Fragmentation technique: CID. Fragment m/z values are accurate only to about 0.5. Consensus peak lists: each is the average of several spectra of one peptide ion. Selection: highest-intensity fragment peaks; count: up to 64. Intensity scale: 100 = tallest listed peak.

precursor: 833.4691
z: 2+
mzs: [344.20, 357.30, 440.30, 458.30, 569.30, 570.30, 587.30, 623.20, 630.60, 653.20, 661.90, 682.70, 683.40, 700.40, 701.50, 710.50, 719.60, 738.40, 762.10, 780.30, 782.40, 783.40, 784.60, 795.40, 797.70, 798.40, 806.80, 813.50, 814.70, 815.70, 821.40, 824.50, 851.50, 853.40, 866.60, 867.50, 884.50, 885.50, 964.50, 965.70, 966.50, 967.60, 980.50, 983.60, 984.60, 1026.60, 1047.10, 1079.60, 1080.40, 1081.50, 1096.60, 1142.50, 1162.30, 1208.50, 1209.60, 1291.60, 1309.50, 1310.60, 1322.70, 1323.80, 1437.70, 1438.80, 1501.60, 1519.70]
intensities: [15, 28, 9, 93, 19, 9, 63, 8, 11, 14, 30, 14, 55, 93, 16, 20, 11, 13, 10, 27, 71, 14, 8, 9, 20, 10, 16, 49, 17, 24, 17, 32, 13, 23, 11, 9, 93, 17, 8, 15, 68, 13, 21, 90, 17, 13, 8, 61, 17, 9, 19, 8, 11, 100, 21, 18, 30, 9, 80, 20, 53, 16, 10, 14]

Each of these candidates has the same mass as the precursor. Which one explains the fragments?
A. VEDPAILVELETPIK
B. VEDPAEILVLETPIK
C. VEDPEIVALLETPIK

Option C. The number of matched b and y ions is 15 for A, 15 for B and 22 for C.

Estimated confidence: 0.99
Explained peaks: {"357.30": "y3", "458.30": "y4", "587.30": "y5", "700.40": "y6", "813.50": "y7", "884.50": "y8", "983.60": "y9", "1096.60": "y10", "1322.70": "y12", "661.90": "y12++", "1437.70": "y13", "719.60": "y13++", "344.20": "b3", "683.40": "b6", "782.40": "b7", "853.40": "b8", "966.50": "b9", "1079.60": "b10", "1208.50": "b11", "1519.70": "b14", "440.30": "y4-H2O", "569.30": "y5-H2O", "1291.60": "b12-H2O", "824.50": "precursor-H2O++", "701.50": "y6 iso1", "783.40": "b7 iso1", "885.50": "y8 iso1", "967.60": "b9 iso1", "984.60": "y9 iso1", "1080.40": "b10 iso1", "1209.60": "b11 iso1", "1323.80": "y12 iso1", "1438.80": "y13 iso1"}